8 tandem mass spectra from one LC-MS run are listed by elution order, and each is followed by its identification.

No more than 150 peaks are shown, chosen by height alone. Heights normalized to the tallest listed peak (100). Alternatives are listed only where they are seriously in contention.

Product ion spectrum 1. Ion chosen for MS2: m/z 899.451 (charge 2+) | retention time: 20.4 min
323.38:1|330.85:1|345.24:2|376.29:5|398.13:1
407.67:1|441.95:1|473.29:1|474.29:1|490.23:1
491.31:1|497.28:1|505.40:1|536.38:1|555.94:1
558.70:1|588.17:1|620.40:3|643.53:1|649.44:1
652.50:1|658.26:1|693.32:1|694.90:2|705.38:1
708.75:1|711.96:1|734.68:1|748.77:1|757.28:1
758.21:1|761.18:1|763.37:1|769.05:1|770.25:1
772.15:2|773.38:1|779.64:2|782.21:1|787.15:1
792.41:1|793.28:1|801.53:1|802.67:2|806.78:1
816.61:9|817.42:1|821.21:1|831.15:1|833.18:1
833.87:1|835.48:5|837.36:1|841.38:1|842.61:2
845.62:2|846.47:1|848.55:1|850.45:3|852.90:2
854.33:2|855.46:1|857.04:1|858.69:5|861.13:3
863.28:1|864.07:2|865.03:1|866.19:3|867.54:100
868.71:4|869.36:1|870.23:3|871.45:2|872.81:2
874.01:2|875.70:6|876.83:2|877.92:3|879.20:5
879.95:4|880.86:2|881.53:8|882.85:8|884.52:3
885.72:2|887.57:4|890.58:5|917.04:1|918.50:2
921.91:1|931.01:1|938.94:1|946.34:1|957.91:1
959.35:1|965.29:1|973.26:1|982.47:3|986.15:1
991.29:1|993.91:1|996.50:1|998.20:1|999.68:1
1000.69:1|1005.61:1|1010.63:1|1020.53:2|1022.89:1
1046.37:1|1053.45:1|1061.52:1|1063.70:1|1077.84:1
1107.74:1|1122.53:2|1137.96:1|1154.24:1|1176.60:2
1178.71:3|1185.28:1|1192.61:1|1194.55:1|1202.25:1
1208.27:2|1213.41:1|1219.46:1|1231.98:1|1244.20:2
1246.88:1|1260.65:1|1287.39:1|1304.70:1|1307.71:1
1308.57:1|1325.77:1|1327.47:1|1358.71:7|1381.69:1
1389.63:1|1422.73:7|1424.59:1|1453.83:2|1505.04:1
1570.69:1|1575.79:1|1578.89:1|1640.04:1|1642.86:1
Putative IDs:
1. [TMT6plex]-DSSSQTM[Oxidation]PVEDK[TMT6plex] (90%)
PTMs: a TMT 6/10/11-plex tag on the N-terminus, oxidation on M7 and a TMT 6/10/11-plex tag on K12
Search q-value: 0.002
Explained peaks:
y1 376.29
y3 620.40
y5 816.61
b6 835.48
precursor-H2O^2+ 890.58
b7 982.47
b9 1178.71
b11 1422.73

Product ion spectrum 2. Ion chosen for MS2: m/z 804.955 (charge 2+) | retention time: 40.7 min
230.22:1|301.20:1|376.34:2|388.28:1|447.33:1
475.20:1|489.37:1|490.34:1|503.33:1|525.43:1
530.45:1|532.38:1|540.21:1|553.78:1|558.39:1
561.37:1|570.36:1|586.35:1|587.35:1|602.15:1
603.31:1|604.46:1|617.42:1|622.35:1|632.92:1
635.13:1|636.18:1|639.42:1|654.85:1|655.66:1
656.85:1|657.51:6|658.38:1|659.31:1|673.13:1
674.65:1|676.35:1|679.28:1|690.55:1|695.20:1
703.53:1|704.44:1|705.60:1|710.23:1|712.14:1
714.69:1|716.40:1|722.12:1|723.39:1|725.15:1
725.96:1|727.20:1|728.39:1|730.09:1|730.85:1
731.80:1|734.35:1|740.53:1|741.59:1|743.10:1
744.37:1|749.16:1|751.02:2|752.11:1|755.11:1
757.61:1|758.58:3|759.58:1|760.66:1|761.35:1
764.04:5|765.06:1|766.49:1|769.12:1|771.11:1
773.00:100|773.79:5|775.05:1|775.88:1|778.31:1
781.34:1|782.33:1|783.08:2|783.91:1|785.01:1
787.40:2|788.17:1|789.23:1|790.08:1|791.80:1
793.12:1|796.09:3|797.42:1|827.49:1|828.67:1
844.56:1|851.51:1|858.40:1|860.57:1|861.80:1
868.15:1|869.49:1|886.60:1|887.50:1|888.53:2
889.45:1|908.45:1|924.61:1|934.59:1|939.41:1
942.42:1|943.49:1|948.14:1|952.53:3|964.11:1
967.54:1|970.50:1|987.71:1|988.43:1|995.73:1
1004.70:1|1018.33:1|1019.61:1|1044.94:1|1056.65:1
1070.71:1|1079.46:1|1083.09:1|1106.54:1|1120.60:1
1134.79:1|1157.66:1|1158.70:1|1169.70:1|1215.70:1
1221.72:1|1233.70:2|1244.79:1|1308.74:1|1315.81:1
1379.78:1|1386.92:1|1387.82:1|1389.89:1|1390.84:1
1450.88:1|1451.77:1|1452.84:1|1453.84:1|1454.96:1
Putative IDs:
1. [TMT6plex]-ASSM[Oxidation]TQTPALK[TMT6plex] (90%)
PTMs: a TMT 6/10/11-plex tag on the N-terminus, oxidation on M4 and a TMT 6/10/11-plex tag on K11
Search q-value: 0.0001
Explained peaks:
y1 376.34
y4 657.51
y4 13C 658.38
y5 758.58
y5 13C 759.58
precursor-H2O^2+ 796.09
b7 952.53

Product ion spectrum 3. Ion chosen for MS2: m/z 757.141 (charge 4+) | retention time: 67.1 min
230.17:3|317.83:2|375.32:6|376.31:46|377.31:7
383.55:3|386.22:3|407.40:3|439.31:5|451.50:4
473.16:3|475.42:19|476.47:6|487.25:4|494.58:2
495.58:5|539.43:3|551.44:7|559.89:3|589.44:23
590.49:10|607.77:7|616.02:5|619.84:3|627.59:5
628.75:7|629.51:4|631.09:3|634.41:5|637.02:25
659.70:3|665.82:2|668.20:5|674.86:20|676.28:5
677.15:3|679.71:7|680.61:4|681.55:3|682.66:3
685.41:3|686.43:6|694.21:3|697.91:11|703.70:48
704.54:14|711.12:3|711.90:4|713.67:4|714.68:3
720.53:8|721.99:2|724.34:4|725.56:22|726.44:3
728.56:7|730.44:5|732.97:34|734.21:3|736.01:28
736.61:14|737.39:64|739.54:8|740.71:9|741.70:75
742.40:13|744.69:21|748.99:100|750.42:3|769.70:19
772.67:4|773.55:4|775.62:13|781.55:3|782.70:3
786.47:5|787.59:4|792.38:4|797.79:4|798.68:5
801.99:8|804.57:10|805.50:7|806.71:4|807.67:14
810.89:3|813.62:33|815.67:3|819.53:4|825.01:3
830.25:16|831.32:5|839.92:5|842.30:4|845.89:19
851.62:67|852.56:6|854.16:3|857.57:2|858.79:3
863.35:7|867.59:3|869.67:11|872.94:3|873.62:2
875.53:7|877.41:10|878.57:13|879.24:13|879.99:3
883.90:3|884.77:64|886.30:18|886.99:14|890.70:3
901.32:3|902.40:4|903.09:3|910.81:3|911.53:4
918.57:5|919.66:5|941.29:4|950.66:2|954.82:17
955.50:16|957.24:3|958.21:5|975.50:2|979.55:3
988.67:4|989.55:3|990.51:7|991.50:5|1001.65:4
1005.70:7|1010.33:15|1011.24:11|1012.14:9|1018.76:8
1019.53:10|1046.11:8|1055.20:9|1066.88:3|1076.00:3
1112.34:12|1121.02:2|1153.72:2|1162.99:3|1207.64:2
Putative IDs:
1. [TMT6plex]-EQM[Oxidation]DQISESNHLIHLSNTNNVK[TMT6plex] (99%)
PTMs: a TMT 6/10/11-plex tag on the N-terminus, oxidation on M3 and a TMT 6/10/11-plex tag on K22
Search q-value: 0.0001
Explained peaks:
y1 376.31
y1 13C 377.31
y2 475.42
y2 13C 476.47
b2 487.25
y3 589.44
y3 13C 590.49
b3 634.41
b14^3+ 637.02
b16^3+ 703.70
y11^2+ 741.70
y5 804.57
y5 13C 805.50
b5 877.41
b13^2+ 886.30
y6 918.57
b14^2+ 954.82
b6 990.51
b6 13C 991.50

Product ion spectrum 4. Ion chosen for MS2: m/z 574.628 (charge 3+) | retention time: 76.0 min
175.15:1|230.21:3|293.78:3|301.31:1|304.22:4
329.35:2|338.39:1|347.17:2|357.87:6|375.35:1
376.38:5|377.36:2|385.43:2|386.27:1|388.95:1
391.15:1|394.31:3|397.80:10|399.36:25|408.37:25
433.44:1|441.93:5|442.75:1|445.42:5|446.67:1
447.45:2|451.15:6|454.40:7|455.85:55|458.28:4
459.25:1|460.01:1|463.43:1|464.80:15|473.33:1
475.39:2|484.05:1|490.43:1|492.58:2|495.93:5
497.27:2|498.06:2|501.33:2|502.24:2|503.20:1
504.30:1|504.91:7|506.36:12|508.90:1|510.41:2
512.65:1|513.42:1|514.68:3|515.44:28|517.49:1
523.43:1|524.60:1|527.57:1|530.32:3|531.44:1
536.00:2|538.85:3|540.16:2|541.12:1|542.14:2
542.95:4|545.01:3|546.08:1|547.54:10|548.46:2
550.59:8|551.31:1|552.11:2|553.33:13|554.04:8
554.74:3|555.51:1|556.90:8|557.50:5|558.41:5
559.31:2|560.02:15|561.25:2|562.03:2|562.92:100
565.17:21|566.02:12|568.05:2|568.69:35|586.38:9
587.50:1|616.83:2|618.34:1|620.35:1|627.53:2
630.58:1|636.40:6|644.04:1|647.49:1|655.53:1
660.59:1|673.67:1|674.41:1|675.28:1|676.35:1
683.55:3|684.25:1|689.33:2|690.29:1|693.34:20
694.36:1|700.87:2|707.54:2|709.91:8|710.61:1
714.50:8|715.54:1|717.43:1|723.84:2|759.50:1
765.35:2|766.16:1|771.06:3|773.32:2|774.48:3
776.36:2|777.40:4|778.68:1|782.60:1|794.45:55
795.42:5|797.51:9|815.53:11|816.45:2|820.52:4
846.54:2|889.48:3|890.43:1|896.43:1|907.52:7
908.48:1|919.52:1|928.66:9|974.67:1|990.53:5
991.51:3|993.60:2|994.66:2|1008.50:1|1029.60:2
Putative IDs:
1. [TMT6plex]-DIQQTLTQNM[Oxidation]ER (99%)
PTMs: a TMT 6/10/11-plex tag on the N-terminus and oxidation on M10
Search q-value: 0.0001
Explained peaks:
y2 304.22
y6^2+ 397.80
b5^2+ 408.37
y7^2+ 454.40
b6-H2O^2+ 455.85
b2 458.28
b2 13C 459.25
b6^2+ 464.80
y8^2+ 504.91
b7-H2O^2+ 506.36
b7^2+ 515.44
a3 558.41
y9-H2O^2+ 560.02
b3 586.38
b3 13C 587.50
b9^2+ 636.40
y5 693.34
y5 13C 694.36
b10^2+ 709.91
b4 714.50
b4 13C 715.54
b11^2+ 774.48
y6 794.45
y6 13C 795.42
b5-H2O 797.51
b5 815.53
b5 13C 816.45
y7-H2O 889.48
y7-H2O 13C 890.43
y7 907.52
y7 13C 908.48
b6 928.66
y8-H2O 990.53

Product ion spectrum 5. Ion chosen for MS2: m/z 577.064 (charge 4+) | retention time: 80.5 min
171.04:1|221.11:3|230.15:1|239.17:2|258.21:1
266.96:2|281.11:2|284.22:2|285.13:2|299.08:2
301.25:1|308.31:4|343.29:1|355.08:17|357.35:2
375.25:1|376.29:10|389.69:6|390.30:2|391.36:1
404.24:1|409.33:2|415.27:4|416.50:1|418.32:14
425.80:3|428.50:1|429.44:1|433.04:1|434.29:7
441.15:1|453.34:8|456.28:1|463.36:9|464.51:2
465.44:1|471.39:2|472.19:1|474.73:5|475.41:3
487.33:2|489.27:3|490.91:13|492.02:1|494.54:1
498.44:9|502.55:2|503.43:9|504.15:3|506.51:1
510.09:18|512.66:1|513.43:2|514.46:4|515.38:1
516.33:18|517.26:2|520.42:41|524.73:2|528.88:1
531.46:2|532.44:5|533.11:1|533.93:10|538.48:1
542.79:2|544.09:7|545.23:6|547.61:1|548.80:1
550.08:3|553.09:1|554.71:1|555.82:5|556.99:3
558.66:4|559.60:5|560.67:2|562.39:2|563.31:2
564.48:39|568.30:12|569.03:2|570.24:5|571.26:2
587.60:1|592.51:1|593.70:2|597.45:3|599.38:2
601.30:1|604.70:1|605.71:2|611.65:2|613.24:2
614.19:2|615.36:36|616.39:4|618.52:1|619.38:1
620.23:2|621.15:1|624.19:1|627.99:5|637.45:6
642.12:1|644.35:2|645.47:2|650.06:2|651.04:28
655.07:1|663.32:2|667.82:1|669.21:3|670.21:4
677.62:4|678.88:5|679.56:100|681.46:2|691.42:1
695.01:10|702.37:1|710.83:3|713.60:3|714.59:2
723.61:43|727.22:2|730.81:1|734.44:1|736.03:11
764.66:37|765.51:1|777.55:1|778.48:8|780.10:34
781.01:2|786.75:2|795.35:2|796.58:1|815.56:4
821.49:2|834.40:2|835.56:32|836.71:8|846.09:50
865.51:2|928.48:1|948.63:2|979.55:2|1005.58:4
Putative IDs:
1. [TMT6plex]-ANTVYGLGFSSEHHLSK[TMT6plex] (99%)
PTMs: a TMT 6/10/11-plex tag on the N-terminus and a TMT 6/10/11-plex tag on K17
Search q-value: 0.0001
Explained peaks:
y1 376.29
b2 415.27
b6^2+ 418.32
y5^2+ 425.80
y2 463.36
y2 13C 464.51
b8^2+ 503.43
y12^3+ 510.09
b3 516.33
b3 13C 517.26
y7^2+ 533.93
y13^3+ 564.48
b4 615.36
b4 13C 616.39
y9^2+ 651.04
y10^2+ 679.56
y4 713.60
y11^2+ 736.03
y12^2+ 764.66
b5 778.48
b6 835.56
b6 13C 836.71
y13^2+ 846.09
b7 948.63
b8 1005.58

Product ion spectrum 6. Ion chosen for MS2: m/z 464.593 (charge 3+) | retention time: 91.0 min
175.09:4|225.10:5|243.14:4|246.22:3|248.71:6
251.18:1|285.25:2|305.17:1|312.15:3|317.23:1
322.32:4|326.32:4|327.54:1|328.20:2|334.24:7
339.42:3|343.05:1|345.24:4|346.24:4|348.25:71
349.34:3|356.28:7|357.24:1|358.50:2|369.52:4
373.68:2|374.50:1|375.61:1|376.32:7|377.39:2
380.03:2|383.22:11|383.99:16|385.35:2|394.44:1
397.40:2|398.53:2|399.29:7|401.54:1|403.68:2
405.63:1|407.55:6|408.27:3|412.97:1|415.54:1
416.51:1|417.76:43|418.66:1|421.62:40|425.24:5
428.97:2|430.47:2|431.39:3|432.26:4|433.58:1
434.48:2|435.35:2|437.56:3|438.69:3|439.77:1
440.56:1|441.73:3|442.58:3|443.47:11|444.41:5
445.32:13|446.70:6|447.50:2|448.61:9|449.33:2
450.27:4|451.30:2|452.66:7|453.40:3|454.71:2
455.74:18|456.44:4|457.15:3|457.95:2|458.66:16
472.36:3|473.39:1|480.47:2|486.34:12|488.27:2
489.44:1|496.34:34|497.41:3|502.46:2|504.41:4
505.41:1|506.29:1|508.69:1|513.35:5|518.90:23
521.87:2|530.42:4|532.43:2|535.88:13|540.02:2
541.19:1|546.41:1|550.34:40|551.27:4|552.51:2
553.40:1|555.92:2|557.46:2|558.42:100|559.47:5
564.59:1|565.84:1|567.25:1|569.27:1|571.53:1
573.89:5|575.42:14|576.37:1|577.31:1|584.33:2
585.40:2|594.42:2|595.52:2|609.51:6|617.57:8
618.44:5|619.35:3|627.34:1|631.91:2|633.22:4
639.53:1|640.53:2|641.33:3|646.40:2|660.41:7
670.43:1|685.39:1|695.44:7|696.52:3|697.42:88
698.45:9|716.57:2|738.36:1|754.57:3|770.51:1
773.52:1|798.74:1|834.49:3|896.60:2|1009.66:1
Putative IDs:
1. [TMT6plex]-GSALHFEVFR (99%)
PTMs: a TMT 6/10/11-plex tag on the N-terminus
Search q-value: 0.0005
Explained peaks:
y1 175.09
y2 322.32
a2 346.24
b5^2+ 348.25
b2-H2O 356.28
b2-H2O 13C 357.24
y6^2+ 417.76
b6^2+ 421.62
b3 445.32
precursor-H2O^3+ 458.66
b7^2+ 486.34
b8^2+ 535.88
y4 550.34
y4 13C 551.27
b4 558.42
b4 13C 559.47
b5 695.44
b5 13C 696.52
y5 697.42
y5 13C 698.45
y6 834.49

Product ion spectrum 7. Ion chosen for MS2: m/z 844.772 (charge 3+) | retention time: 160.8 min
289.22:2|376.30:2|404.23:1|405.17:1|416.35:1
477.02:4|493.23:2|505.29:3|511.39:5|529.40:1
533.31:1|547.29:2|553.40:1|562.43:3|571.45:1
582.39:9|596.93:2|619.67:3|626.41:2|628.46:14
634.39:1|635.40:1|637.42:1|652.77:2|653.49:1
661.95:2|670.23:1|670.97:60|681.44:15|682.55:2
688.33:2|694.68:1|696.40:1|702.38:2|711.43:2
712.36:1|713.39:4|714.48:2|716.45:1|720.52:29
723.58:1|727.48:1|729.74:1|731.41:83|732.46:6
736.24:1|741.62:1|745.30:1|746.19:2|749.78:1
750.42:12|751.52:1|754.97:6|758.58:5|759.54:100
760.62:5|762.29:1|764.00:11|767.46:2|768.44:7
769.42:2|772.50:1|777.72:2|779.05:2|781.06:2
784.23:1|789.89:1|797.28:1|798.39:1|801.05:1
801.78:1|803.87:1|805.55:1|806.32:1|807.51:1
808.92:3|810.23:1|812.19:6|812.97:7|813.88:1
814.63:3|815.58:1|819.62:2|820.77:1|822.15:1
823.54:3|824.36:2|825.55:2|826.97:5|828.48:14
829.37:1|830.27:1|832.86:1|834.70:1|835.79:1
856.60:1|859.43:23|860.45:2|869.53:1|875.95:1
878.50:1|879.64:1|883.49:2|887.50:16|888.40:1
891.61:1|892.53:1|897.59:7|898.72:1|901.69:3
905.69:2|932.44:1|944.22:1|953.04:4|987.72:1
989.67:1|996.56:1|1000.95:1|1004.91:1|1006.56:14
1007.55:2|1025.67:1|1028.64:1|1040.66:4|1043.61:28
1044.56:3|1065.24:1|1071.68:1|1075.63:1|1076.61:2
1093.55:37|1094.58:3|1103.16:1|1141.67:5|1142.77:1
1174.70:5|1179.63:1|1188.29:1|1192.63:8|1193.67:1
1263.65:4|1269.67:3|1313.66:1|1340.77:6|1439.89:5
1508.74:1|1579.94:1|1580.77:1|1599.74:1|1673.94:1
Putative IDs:
1. [TMT6plex]-VSLVMPPSTQAVSFQPETDNR (99%)
PTMs: a TMT 6/10/11-plex tag on the N-terminus
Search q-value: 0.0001
Explained peaks:
y4 505.29
b3-H2O 511.39
y9^2+ 547.29
y10^2+ 596.93
b10-H2O^2+ 626.41
b4 628.46
b11^2+ 670.97
y6-H2O 713.39
y6-H2O 13C 714.48
b12^2+ 720.52
y6 731.41
y6 13C 732.46
b13-H2O^2+ 754.97
b5 759.54
b5 13C 760.62
b13^2+ 764.00
b14-H2O^2+ or a6 828.48
y7 859.43
y7 13C 860.45
y16^2+ 887.50
b15^2+ 901.69
y17^2+ 953.04
y8 1006.56
y8 13C 1007.55
b8 1040.66
y9-NH3 1076.61
y9 1093.55
y9 13C 1094.58
b9 1141.67
b9 13C 1142.77
y10-H2O 1174.70
y10 1192.63
y10 13C 1193.67
y11 1263.65
b10 1269.67
b11 1340.77
b12 1439.89

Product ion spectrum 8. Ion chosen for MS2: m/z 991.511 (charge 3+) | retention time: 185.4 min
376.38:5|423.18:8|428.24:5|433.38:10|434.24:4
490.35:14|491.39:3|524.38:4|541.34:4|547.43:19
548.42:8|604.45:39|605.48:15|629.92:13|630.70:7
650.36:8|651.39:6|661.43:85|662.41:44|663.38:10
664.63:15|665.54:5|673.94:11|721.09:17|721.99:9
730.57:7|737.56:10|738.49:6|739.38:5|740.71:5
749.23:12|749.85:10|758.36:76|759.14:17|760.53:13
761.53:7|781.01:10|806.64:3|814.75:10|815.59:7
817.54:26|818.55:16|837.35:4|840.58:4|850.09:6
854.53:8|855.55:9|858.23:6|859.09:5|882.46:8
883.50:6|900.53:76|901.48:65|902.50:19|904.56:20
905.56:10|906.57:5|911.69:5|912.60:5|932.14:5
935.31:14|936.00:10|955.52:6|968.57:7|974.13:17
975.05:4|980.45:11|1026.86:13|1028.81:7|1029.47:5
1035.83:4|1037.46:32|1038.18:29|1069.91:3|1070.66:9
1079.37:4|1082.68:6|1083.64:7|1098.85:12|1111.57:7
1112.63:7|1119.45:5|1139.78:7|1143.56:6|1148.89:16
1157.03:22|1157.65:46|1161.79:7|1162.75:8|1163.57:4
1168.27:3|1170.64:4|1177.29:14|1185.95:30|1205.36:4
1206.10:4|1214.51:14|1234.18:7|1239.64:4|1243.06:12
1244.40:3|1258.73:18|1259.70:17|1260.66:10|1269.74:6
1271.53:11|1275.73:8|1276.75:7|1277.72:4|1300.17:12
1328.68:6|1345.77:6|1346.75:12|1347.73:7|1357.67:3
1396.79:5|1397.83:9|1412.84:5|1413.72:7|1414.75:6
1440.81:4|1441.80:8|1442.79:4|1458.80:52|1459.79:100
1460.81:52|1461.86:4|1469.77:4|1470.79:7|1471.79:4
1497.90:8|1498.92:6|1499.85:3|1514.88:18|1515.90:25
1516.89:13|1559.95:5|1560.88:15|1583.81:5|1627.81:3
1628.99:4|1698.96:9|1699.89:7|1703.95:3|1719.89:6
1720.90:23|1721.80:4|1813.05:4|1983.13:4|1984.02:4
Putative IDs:
1. [TMT6plex]-ESGFSYPNFSLPAANGLSSGVGGGGGK[TMT6plex] (99%)
PTMs: a TMT 6/10/11-plex tag on the N-terminus and a TMT 6/10/11-plex tag on K27
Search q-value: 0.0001
Explained peaks:
y1 376.38
y2 433.38
y2 13C 434.24
y3 490.35
y3 13C 491.39
y4 547.43
y4 13C 548.42
y5 604.45
y5 13C 605.48
b4 650.36
y6 661.43
y6 13C 662.41
y14^2+ 673.94
b5 737.56
b5 13C 738.49
y16-H2O^2+ 749.23
y16^2+ 758.36
y7 760.53
y7 13C 761.53
y17^2+ 814.75
y8 817.54
y8 13C 818.55
y18^2+ 858.23
b6-H2O 882.46
b6 900.53
y9 904.56
y9 13C 905.56
b16^2+ 935.31
y21^2+ 1037.46
a8 1083.64
b8 1111.57
b21^2+ 1157.03
y12 1161.79
b9 or y13-NH3 1258.73
y13 1275.73
y13 13C 1276.75
b10-NH3 1328.68
b10 1345.77
y14 1346.75
y14 13C 1347.73
b11-H2O 1440.81
b11-NH3 1441.80
b11-NH3 13C 1442.79
b11 1458.80
y16-NH3 1497.90
y16-NH3 13C 1498.92
y16 1514.88

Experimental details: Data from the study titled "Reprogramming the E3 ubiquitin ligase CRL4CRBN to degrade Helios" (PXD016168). The analysed material came from Homo sapiens. Sample conditions: run type: fraction series; strain: Jurkat; material: cells; health: T-cell acute lymphoblastic leukemia cell line; time: 4 hours; tmt channels: vehicle (DMSO) x3, ALV1 1 µM, ALV2 1 µM; fraction: 14. Proteolysis was carried out with trypsin. Instrument used: Orbitrap Fusion Lumos. Fragmentation used: CID. Fragments were measured at unit resolution, so match them within 0.5 m/z.